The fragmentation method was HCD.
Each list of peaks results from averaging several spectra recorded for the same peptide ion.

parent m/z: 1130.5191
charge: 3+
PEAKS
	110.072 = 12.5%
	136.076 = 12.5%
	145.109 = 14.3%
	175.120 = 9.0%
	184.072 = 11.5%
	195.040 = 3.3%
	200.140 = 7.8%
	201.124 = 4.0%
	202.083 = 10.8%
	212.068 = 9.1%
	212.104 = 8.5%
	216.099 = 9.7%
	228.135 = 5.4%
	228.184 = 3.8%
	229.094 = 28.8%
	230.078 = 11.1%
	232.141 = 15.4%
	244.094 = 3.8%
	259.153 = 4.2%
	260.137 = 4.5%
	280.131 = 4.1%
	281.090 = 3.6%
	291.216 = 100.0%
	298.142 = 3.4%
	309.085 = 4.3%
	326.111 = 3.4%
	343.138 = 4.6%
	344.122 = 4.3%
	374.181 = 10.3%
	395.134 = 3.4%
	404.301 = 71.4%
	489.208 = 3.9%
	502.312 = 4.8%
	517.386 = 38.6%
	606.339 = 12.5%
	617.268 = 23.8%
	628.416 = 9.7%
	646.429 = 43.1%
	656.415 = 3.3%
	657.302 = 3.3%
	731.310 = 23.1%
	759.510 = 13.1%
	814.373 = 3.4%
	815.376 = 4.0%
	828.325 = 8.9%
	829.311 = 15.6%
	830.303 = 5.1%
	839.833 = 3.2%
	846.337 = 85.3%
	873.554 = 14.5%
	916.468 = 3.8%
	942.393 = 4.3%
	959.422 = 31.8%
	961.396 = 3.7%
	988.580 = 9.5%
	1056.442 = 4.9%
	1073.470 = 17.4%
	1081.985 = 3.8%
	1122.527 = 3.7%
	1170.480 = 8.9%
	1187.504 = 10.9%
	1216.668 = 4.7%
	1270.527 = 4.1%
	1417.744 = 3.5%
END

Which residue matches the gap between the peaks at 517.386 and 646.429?
Difference 129.043, in line with glutamate (E) (residue mass 129.043).

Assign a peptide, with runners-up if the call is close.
{"[iTRAQ4plex]-DNNENDINNTNNNNNNSNNNDNIEILK[iTRAQ4plex]": 0.99}

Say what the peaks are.
m/z 291.216: y1
m/z 404.301: y2
m/z 517.386: y3
m/z 646.429: y4
m/z 759.510: y5
m/z 873.554: y6
m/z 988.580: y7
m/z 1216.668: y9
m/z 1417.744: y11
m/z 260.137: b1
m/z 374.181: b2
m/z 617.268: b4
m/z 731.310: b5
m/z 846.337: b6
m/z 959.422: b7
m/z 1073.470: b8
m/z 1187.504: b9
m/z 628.416: y4-18
m/z 828.325: b6-18
m/z 829.311: b6-17
m/z 942.393: b7-17
m/z 1056.442: b8-17
m/z 1170.480: b9-17
m/z 232.141: a1
m/z 184.072: int NS-18
m/z 200.140: int IN-28
m/z 202.083: int NS
m/z 216.099: int NT
m/z 228.135: int IN
m/z 229.094: int NN
m/z 230.078: int ND
m/z 244.094: int NE
m/z 343.138: int NNN
m/z 344.122: int NND
m/z 145.109: tag ion
m/z 830.303: b6-17 isotope